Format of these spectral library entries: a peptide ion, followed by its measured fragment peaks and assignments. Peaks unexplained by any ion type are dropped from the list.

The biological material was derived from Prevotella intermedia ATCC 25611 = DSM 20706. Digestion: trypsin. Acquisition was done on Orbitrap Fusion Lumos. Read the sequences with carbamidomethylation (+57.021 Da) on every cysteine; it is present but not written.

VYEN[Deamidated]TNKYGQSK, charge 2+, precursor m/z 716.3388
129.102,14% "y1-H2O+"
130.086,4% "y1-NH3+"
136.075,81% "imm Y"
147.112,8% "y1+"
234.144,22% "y2+"
235.144,100% "a2+"
263.139,43% "b2+"
265.117,14% "internal-YE-CO"
293.113,12% "internal-YE"
344.193,4% "y3-H2O+"
392.181,4% "b3+"
408.140,6% "internal-YEN[Deamidated]"
419.224,25% "y4+"
463.240,21% "y8++"
507.210,5% "b4+"
512.240,5% "y9-NH3++"
520.754,33% "y9++"
564.277,4% "y5-H2O+"
576.269,31% "y10-H2O++"
582.287,24% "y5+"
585.274,38% "y10++"
657.802,4% "y11-H2O++"
658.299,7% "y11-NH3++"
666.807,46% "y11++"
707.333,9% "p-H2O++"
710.381,10% "y6+"
824.426,24% "y7+"
925.474,37% "y8+"
1013.457,6% "b8+"
1022.487,7% "y9-H2O+"
1023.466,11% "y9-NH3+"
1040.499,71% "y9+"
1151.532,22% "y10-H2O+"
1169.542,56% "y10+"
1332.603,10% "y11+"
Match confidence: firm, 99%